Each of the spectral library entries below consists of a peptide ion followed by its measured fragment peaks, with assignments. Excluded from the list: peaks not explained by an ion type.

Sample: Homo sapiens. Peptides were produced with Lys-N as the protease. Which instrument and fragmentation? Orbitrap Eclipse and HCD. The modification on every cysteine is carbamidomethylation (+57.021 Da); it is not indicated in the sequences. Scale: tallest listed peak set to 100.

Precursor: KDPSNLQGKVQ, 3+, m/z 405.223
- 655.334:26 = b6
- 559.318:34 = y5
- 542.256:90 = b5
- 525.232:64 = b5-NH3
- 431.258:100 = y4
- 428.213:17 = b4
- 285.193:26 = int GKV
- 246.145:33 = y2
- 244.129:24 = b2
- 147.077:45 = y1
Conf.: confident